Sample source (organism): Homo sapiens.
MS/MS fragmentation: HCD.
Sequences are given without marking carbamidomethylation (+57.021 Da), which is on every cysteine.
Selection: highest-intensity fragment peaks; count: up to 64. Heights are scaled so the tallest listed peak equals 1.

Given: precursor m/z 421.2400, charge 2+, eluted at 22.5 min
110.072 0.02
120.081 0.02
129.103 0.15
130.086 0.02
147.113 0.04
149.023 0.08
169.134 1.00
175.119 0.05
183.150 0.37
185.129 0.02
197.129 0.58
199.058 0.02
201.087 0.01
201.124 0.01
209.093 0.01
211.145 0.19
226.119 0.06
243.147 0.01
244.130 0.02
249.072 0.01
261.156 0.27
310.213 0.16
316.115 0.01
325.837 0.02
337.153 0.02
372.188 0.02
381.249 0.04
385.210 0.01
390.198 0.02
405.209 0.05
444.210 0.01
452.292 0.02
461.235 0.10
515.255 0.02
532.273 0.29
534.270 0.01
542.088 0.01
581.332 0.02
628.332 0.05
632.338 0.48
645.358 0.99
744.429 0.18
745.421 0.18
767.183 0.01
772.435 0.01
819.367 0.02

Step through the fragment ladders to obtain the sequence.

The precursor has m/z 421.2400 and charge 2+, which gives a neutral mass of 840.465 Da.

In the y series, reading runs from the C-terminus and begins at water plus a proton (19.018):
y1 147.113: +128.095 = K
y2 261.156: +114.043 = N
y3 390.198: +129.042 = E
y4 461.235: +71.037 = A
y5 532.273: +71.038 = A
y6 645.358: +113.085 = L/I
y7 744.429: +99.071 = V
The last y ion falls 97.04 short of MH+, which corresponds to P

b series, N-terminal residue first, counted from a proton (1.007):
b2 197.129: +196.122 = maybe P + V; order not shown
b3 310.213: +113.084 = L/I
b4 381.249: +71.036 = A
b5 452.292: +71.043 = A
b6 581.332: +129.040 = E
MH+ less water exceeds the last b ion by 242.13, corresponding to maybe E + L/I, or K + N; order not shown

The match is the peptide PVLAAENK. Its calculated mass is 840.471 Da. The steps do not tell L from I, so the letters chosen there are not shown by the ladders.

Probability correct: 0.90
Fragment matches: 129.103: y1-18; 130.086: y1-17; 147.113: y1; 169.134: a2; 185.129: LA internal; 197.129: b2; 201.087: AE internal; 243.147: y2-18; 244.130: y2-17; 261.156: y2; 310.213: b3; 372.188: y3-18; 381.249: b4; 385.210: LAAE internal; 390.198: y3; 444.210: y4-17; 452.292: b5; 461.235: y4; 532.273: y5; 581.332: b6; 628.332: y6-17; 645.358: y6; 744.429: y7